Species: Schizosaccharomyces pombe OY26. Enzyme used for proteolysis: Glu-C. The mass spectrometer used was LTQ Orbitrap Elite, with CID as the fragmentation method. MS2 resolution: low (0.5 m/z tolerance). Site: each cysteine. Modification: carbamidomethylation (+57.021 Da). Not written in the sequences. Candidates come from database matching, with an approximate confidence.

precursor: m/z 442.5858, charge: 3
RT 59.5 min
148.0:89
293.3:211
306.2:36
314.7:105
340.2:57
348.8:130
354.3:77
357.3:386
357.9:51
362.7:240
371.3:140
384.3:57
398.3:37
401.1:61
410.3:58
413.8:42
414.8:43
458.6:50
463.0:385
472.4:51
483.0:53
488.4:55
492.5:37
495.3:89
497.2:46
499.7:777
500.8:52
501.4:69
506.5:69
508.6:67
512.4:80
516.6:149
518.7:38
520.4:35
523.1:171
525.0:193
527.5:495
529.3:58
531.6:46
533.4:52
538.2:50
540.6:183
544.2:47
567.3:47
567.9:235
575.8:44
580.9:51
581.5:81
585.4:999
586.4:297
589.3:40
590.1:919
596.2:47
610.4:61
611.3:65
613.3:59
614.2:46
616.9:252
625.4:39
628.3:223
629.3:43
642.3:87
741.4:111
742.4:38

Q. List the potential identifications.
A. VKNGNDLPKLVE - 0.99

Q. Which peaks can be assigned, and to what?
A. y1 = 148.0 | y5(2+) = 293.3 | b6(2+) = 314.7 | b7(2+) or a4 = 371.3 | y4 = 488.4 | b5-H2O = 495.3 | b10(2+) = 540.6 | y5 = 585.4 | y5 iso1 = 586.4 | b11(2+) = 590.1 | b6 = 628.3 | b6 iso1 = 629.3 | b7 = 741.4 | b7 iso1 = 742.4